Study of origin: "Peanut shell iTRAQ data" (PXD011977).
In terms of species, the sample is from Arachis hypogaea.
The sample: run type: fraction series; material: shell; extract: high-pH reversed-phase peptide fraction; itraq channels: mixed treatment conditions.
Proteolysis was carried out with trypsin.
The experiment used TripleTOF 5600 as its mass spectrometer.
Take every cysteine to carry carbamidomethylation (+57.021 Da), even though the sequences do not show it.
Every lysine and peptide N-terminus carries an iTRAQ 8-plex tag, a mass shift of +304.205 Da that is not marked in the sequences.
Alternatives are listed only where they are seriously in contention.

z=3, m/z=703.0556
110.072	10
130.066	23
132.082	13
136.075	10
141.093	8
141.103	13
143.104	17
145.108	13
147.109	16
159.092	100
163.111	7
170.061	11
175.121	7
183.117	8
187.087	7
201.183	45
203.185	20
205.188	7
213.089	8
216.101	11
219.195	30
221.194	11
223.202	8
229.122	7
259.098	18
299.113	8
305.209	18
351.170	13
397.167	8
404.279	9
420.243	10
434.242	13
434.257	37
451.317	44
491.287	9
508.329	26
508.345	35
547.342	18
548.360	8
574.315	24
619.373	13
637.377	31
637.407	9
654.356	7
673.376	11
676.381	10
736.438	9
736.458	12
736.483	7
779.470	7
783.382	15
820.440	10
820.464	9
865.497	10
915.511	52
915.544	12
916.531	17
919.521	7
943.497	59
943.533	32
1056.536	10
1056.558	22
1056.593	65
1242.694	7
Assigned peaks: 451.317 = y1 | 508.345 = y2 | 637.377 = y3 | 736.458 = y4 | 865.497 = y5 | 434.257 = b1 | 547.342 = b2 | 676.381 = b3 | 943.497 = b6 | 1056.593 = b7 | 619.373 = y3-H2O | 574.315 = y7-NH3++ | 915.511 = a6 | 159.092 = immonium W
Candidate: EIEN(-nh3)GILWEVEGK (moderate, 70%)